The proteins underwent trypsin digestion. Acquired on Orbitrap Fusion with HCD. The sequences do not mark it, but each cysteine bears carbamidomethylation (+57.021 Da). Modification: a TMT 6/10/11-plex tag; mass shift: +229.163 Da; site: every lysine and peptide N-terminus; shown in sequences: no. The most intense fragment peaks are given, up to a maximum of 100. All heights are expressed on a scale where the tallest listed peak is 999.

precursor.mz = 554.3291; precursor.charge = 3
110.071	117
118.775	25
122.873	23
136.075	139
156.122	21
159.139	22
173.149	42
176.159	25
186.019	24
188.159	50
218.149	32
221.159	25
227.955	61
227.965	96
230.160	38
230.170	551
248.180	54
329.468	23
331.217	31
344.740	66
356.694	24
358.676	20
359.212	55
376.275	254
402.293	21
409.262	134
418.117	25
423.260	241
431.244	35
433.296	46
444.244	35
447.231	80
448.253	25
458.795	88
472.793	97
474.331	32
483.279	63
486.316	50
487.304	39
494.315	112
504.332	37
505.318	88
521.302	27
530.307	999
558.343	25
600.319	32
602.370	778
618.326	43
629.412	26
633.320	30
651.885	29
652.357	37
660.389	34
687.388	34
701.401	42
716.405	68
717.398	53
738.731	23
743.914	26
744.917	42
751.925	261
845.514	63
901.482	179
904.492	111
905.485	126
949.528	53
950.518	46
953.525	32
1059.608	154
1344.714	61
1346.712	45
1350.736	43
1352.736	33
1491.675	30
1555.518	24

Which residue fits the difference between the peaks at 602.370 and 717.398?
The gap equals 115.028 and corresponds to aspartate (D), which has a residue mass of 115.027.

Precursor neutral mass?
Neutral mass: 1659.965 Da; formula: (m/z − 1.00728) × 3.

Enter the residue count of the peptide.
8 amino acid residues.

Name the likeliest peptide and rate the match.
- EKEVDPEK, 0.99

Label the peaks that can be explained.
230.17 tag ion, 331.22 a1, 359.21 b1, 376.28 y1, 423.26 b3²⁺, 472.79 b4²⁺, 487.30 y2-H2O, 505.32 y2, 521.30 b5-H2O²⁺, 530.31 b5²⁺, 602.37 y3, 651.89 y7²⁺, 701.40 int. KEVD, 717.40 y4, 845.51 b3, 1059.61 b5

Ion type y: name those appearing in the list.
y1, y2, y3, y4 and y7.

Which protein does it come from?
DNA topoisomerase 2 (Top2, P15348), residues 1105 to 1112.

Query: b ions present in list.
b1, b3, b4 and b5.

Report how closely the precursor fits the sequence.
By calculation the m/z is 554.3290, which means an error of +0.2 ppm.